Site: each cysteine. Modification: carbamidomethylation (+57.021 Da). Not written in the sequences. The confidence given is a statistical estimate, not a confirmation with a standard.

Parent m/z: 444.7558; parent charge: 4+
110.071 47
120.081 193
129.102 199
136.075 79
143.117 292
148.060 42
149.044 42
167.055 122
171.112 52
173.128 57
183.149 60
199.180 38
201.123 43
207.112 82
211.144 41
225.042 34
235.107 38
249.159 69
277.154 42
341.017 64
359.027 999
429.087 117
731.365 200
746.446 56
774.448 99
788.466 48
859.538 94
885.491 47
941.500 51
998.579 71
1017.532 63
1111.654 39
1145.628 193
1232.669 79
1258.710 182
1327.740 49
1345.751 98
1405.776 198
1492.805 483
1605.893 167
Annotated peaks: 148.060 = y1, 1017.532 = y8, 1145.628 = y9, 1258.710 = y10, 1405.776 = y11, 1492.805 = y12, 1605.893 = y13, 171.112 = b2, 143.117 = a2, 120.081 = F immonium
Proposed peptide: GLISFIKQQRDTKLE
Conf.: 99%
Other possibilities: none
Error: -0.0 ppm; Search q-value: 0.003; Protein's organism: Mus musculus; Precursor neutral mass: 1774.994 Da; Residues the ladder does not order: G1-L2, Q8-L14

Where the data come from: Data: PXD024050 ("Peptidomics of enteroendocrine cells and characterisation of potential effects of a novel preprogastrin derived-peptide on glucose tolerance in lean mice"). The origin of the sample is Mus musculus. FACS-sorted cells or tissue homogenised in 6 M guanidine HCl, 80% acetonitrile precipitation, HLB µElution SPE, reduction and alkylation; nano-flow LC-MS/MS on Q Exactive Plus, data-dependent acquisition, PEAKS identification. The spectra come from peptides that were not subjected to protease digestion.